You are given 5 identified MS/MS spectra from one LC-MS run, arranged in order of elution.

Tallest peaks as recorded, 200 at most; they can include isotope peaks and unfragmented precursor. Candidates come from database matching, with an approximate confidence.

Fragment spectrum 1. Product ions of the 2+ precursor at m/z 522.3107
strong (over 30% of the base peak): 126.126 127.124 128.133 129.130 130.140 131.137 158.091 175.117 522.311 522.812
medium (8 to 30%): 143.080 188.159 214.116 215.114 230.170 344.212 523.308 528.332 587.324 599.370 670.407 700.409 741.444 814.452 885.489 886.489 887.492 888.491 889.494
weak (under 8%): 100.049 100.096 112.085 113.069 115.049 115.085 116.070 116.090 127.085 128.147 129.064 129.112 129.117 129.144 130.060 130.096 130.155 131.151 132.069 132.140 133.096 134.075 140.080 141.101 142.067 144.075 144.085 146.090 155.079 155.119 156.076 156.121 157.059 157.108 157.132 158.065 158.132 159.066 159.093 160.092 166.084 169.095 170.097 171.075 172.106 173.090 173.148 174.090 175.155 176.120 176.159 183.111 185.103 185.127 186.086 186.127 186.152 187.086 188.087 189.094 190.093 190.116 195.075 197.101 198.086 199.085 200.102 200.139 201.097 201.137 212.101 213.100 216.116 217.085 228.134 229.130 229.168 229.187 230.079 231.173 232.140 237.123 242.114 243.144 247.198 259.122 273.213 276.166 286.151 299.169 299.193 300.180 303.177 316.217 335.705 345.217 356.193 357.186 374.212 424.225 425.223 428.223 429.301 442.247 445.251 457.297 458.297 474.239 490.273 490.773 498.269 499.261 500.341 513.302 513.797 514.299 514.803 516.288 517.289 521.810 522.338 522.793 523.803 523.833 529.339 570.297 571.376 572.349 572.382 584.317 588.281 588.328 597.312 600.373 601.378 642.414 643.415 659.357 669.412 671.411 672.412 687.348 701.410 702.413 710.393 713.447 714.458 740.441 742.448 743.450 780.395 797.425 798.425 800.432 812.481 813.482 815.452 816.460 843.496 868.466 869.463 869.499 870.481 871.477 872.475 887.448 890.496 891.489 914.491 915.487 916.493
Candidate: [+229.1629]-NLAAAAAGR
Match confidence: 0.99
Runners-up: nothing close
Precursor mass error: -1.7 ppm | Observed mass: 1042.607 Da
What each peak is: 112.09 immonium R-NH3, 115.09 AA-CO internal, 116.09 AA-CO internal isotope, 126.13 tag reporter, 127.12 tag reporter, 128.13 tag reporter, 129.06 AG internal, 129.11 immonium R, 129.13 tag reporter, 129.14 tag reporter, 130.14 tag reporter, 131.14 tag reporter, 131.15 tag reporter, 132.14 tag reporter isotope, 143.08 AA internal, 144.09 AA internal isotope, 157.11 y1-H2O+, 157.13 LA-CO internal, 158.09 y1-NH3+, 159.09 y1-NH3+ isotope, 175.12 y1+, 176.12 y1+ isotope, 185.13 LA internal, 200.10 AAG internal, 214.12 AAA internal, 215.11 y2-NH3+, 216.12 y2-NH3+ isotope, 230.17 whole tag, 231.17 whole tag isotope, 232.14 y2+, 286.15 y3-NH3+, 303.18 y3+, 316.22 a1+, 344.21 b1+, 345.22 b1+ isotope, 357.19 y4-NH3+, 374.21 y4+, 428.22 y5-NH3+, 429.30 a2+, 445.25 y5+, 457.30 b2+, 458.30 b2+ isotope, 499.26 y6-NH3+, 500.34 a3+, 513.30 prec-H2O++, 513.80 prec-NH3++, 514.30 prec-NH3++ isotope, 514.80 prec-NH3++ 2nd isotope, 516.29 y6+, 517.29 y6+ isotope, 522.31 prec++, 522.81 prec++ isotope, 528.33 b3+, 529.34 b3+ isotope, 570.30 y7-NH3+, 571.38 a4+, 572.38 a4+ isotope, 587.32 y7+, 588.33 y7+ isotope, 599.37 b4+, 600.37 b4+ isotope, 601.38 b4+ 2nd isotope, 642.41 a5+, 643.42 a5+ isotope, 670.41 b5+, 671.41 b5+ isotope, 672.41 b5+ 2nd isotope, 700.41 y8+, 701.41 y8+ isotope, 702.41 y8+ 2nd isotope, 713.45 a6+, 741.44 b6+, 742.45 b6+ isotope, 743.45 b6+ 2nd isotope, 812.48 b7+, 813.48 b7+ isotope, 869.50 b8+

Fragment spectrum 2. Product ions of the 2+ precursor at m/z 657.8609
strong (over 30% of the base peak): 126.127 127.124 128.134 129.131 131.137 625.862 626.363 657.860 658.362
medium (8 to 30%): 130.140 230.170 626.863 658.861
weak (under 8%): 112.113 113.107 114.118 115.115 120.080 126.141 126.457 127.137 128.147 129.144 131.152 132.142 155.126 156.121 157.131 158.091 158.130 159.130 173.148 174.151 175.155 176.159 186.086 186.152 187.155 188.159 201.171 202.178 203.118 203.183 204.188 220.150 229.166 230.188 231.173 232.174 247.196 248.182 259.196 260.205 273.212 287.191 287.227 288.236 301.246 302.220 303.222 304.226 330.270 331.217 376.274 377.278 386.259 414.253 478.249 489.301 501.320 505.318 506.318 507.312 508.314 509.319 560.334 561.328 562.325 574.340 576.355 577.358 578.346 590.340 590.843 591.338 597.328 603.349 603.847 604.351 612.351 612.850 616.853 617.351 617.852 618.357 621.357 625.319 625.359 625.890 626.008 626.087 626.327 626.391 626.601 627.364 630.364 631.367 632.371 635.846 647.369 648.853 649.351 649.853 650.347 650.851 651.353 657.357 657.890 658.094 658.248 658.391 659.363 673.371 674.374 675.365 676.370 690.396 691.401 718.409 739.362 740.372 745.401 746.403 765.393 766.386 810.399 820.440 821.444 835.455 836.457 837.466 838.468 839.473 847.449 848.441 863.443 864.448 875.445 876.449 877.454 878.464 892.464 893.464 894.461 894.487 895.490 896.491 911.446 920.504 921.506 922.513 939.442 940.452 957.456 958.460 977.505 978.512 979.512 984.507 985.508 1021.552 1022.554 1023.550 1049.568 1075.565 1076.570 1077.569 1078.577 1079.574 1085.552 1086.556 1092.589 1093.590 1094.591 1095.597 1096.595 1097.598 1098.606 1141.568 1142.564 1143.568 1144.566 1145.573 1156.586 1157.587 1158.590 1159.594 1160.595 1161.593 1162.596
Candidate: [+229.1629]-TM[+15.9949]FNAEK[+229.1629]
Match confidence: 0.90
Runners-up: nothing close
Precursor mass error: +1.3 ppm | Observed mass: 1313.707 Da
What each peak is: 120.08 immonium F, 126.13 tag reporter, 127.12 tag reporter, 127.14 tag reporter, 128.13 tag reporter, 129.13 tag reporter, 129.14 tag reporter, 130.14 tag reporter, 131.14 tag reporter, 131.15 tag reporter, 132.14 tag reporter isotope, 230.17 whole tag, 231.17 whole tag isotope, 232.17 whole tag 2nd isotope, 303.22 a1+, 304.23 a1+ isotope, 331.22 b1+, 376.27 y1+, 377.28 y1+ isotope, 414.25 b2-CH4SO+, 478.25 b2+, 505.32 y2+, 506.32 y2+ isotope, 576.36 y3+, 577.36 y3+ isotope, 597.33 a3+, 625.32 b3+, 625.86 prec-CH4SO++, 648.85 prec-H2O++, 649.35 prec-NH3++, 649.85 prec-NH3++ isotope, 657.86 prec++, 673.37 y4-NH3+, 675.37 b4-CH4SO+, 676.37 b4-CH4SO+ isotope, 690.40 y4+, 691.40 y4+ isotope, 739.36 b4+, 740.37 b4+ isotope, 746.40 b5-CH4SO+, 810.40 b5+, 820.44 y5-NH3+, 837.47 y5+, 838.47 y5+ isotope, 839.47 y5+ 2nd isotope, 875.45 b6-CH4SO+, 876.45 b6-CH4SO+ isotope, 877.45 b6-CH4SO+ 2nd isotope, 911.45 a6+, 920.50 y6-CH4SO+, 921.51 y6-CH4SO+ isotope, 922.51 y6-CH4SO+ 2nd isotope, 939.44 b6+, 940.45 b6+ isotope, 984.51 y6+, 985.51 y6+ isotope

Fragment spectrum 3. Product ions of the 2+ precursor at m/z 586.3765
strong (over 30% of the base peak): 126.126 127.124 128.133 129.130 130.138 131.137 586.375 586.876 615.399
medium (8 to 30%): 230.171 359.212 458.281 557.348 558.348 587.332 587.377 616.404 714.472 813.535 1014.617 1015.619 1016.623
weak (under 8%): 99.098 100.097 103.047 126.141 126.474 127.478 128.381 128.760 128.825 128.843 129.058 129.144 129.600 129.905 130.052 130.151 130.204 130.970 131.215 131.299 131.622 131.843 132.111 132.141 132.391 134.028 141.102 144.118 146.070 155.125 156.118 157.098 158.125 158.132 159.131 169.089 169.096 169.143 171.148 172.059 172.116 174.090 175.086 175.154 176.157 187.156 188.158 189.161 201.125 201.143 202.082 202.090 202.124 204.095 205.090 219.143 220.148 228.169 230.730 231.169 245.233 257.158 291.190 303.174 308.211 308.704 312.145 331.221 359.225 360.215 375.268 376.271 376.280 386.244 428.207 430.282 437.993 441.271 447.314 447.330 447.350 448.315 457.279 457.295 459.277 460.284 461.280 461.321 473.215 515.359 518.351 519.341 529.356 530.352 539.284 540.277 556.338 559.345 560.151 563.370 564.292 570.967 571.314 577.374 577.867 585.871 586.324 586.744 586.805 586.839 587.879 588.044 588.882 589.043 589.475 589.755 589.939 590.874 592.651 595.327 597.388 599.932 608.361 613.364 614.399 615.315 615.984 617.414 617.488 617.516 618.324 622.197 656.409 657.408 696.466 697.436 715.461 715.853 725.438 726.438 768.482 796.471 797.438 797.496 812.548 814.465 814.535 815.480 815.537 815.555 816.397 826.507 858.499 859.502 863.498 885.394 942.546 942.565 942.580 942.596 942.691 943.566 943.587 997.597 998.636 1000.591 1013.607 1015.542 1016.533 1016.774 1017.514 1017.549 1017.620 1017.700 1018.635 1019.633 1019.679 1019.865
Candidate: [+229.1629]-EVVPAAK[+229.1629]
Match confidence: 0.95
Runners-up: nothing close
Precursor mass error: +0.5 ppm | Observed mass: 1170.738 Da
What each peak is: 126.13 tag reporter, 127.12 tag reporter, 128.13 tag reporter, 129.13 tag reporter, 129.14 tag reporter, 130.14 tag reporter, 131.14 tag reporter, 141.10 PA-CO internal, 169.10 PA internal, 230.17 whole tag, 308.21 y4++, 331.22 a1+, 359.21 b1+, 360.22 b1+ isotope, 376.28 y1+, 430.28 a2+, 447.31 y2+, 448.32 y2+ isotope, 458.28 b2+, 518.35 y3+, 529.36 a3+, 557.35 b3+, 558.35 b3+ isotope, 577.37 prec-H2O++, 577.87 prec-NH3++, 586.38 prec++, 597.39 y4-H2O+, 615.40 y4+, 616.40 y4+ isotope, 697.44 y5-NH3+, 714.47 y5+, 725.44 b5+, 768.48 a6+, 796.47 b6+, 813.54 y6+, 814.54 y6+ isotope, 815.54 y6+ 2nd isotope

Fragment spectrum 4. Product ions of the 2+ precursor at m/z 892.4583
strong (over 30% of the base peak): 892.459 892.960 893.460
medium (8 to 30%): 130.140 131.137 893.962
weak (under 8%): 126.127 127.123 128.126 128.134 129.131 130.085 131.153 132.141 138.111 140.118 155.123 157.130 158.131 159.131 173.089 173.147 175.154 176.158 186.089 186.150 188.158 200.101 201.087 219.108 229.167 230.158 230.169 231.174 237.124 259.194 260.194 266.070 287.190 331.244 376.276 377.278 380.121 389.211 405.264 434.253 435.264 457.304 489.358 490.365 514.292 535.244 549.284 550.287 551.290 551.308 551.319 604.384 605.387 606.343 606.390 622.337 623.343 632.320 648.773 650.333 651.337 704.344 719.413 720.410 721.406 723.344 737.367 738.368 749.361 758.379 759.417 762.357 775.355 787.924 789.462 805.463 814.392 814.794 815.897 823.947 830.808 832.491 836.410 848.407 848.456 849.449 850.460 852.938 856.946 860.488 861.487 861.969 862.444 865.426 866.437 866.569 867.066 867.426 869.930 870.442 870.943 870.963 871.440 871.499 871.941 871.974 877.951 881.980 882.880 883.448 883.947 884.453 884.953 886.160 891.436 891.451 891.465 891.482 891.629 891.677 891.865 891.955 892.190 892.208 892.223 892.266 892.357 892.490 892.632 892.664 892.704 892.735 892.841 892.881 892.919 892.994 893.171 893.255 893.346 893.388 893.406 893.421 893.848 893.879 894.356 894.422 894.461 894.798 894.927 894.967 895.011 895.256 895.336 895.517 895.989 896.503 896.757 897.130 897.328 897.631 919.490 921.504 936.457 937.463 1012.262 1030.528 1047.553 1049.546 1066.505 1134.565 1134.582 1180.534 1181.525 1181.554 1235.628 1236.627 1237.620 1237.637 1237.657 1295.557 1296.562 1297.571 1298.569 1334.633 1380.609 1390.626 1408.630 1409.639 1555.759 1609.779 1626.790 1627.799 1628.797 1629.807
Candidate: [+229.1629]-GFDTSQAEDDIK[+229.1629]
Match confidence: 0.99
Runners-up: nothing close
Precursor mass error: -1.2 ppm | Observed mass: 1782.902 Da
What each peak is: 126.13 tag reporter, 127.12 tag reporter, 128.13 tag reporter, 128.13 tag reporter, 129.13 tag reporter, 130.14 tag reporter, 131.14 tag reporter, 132.14 tag reporter isotope, 200.10 QA internal, 201.09 AE internal, 230.17 whole tag, 231.17 whole tag isotope, 259.19 a1+, 287.19 b1+, 376.28 y1+, 377.28 y1+ isotope, 434.25 b2+, 489.36 y2+, 490.37 y2+ isotope, 549.28 b3+, 550.29 b3+ isotope, 551.29 b3+ 2nd isotope, 604.38 y3+, 605.39 y3+ isotope, 606.39 y3+ 2nd isotope, 622.34 a4+, 623.34 a4+ isotope, 632.32 b4-H2O+, 650.33 b4+, 651.34 b4+ isotope, 719.41 y4+, 737.37 b5+, 738.37 b5+ isotope, 749.36 y11++, 848.41 b6-NH3+, 848.46 y5+, 865.43 b6+, 866.44 b6+ isotope, 883.45 prec-H2O++, 883.95 prec-NH3++, 884.45 prec-NH3++ isotope, 884.95 prec-NH3++ 2nd isotope, 892.46 prec++, 919.49 y6+, 936.46 b7+, 937.46 b7+ isotope, 1030.53 y7-NH3+, 1047.55 y7+, 1134.58 y8+, 1180.53 b9+, 1235.63 y9+, 1236.63 y9+ isotope, 1237.62 y9+ 2nd isotope, 1237.64 y9+ 2nd isotope, 1295.56 b10+, 1296.56 b10+ isotope, 1297.57 b10+ 2nd isotope, 1298.57 b10+ 3rd isotope, 1390.63 b11-H2O+, 1408.63 b11+, 1409.64 b11+ isotope

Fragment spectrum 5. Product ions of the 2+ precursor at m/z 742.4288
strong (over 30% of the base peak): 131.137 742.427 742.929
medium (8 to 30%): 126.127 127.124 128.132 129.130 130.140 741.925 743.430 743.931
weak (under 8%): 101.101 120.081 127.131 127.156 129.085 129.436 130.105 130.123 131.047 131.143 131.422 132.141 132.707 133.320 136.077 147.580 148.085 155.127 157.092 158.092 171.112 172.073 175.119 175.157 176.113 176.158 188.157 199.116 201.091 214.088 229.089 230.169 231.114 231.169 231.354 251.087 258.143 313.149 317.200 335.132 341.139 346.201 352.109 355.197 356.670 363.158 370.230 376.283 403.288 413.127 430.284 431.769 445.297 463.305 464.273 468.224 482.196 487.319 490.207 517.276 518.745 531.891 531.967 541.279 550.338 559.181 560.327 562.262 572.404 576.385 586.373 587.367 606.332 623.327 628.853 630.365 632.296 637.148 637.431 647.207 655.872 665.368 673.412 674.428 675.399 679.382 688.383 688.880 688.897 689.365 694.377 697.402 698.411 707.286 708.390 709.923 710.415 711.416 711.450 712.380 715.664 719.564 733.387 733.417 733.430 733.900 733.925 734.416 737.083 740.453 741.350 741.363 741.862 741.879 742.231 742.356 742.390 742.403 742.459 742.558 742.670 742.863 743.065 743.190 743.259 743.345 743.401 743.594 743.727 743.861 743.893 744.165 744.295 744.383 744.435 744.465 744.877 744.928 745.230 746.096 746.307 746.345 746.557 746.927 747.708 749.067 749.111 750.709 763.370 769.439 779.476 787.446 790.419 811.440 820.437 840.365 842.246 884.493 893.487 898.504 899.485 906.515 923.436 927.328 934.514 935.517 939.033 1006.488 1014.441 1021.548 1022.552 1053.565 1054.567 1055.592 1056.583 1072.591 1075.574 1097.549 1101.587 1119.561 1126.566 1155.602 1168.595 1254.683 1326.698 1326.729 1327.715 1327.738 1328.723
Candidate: [+229.1629]-SIGVSNFSSK[+229.1629]
Match confidence: 0.99
Runners-up: nothing close
Precursor mass error: -1.2 ppm | Observed mass: 1482.843 Da
What each peak is: 120.08 immonium F, 126.13 tag reporter, 127.12 tag reporter, 127.13 tag reporter, 128.13 tag reporter, 129.13 tag reporter, 130.14 tag reporter, 131.14 tag reporter, 131.14 tag reporter, 132.14 tag reporter isotope, 230.17 whole tag, 317.20 b1+, 430.28 b2+, 445.30 y2-H2O+, 463.31 y2+, 550.34 y3+, 586.37 b4+, 697.40 y4+, 698.41 y4+ isotope, 733.42 prec-H2O++, 742.43 prec++, 769.44 b6-H2O+, 787.45 b6+, 811.44 y5+, 906.52 a7+, 934.51 b7+, 935.52 b7+ isotope, 1021.55 b8+, 1022.55 b8+ isotope, 1054.57 y8+

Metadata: The study profiles the proteins of extracellular vesicles isolated from the culture medium of the microalga Haematococcus pluvialis at three growth stages (green vegetative motile, green nonmotile, red nonmotile cyst), grown under high light and sodium acetate stress. Two biological replicates per stage were TMT-labelled, pooled, and fractionated by HPLC before LC-MS/MS. Recorded for this sample: organism: Haematococcus pluvialis; material: extracellular vesicles from culture medium; treatment: high light (350 µmol/m2/s) and sodium acetate (45 mM) stress; extract: exosome protein extraction kit, tryptic peptides; method: TMT labelling, HPLC fractionation, LC-MS/MS. The protease here was trypsin.